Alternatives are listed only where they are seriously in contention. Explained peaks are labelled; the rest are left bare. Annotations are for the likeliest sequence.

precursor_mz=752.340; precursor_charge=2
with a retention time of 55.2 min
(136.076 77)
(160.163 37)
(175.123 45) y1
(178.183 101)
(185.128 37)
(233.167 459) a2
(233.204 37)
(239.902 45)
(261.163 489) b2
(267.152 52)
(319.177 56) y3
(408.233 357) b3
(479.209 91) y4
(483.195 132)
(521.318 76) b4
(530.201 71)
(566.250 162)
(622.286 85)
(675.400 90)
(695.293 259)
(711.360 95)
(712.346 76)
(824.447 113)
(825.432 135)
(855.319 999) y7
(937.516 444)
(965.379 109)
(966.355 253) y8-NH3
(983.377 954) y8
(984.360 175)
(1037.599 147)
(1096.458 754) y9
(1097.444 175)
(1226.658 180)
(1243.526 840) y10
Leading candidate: LFFLQC[+57.0215]ESC[+57.0215]GSR
Assignment confidence: 0.99
Alternatives: none found
Modifications: carbamidomethylation on C6 and carbamidomethylation on C9
Monoisotopic mass: 1502.6646 Da
Cleavages seen: 7 of 11
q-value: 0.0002
Source protein: Eukaryotic translation initiation factor 2 subunit 2 (eIF2beta, P41375)
Neutral mass: 1502.665 Da

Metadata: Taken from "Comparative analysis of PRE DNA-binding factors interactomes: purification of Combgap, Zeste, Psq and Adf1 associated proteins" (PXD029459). The specimen is from Drosophila melanogaster. Recorded for this sample: strain: S2 cells; material: nuclear extract; extract: immunoprecipitation eluate. Proteolysis was carried out with trypsin. Recorded on Orbitrap Fusion Lumos.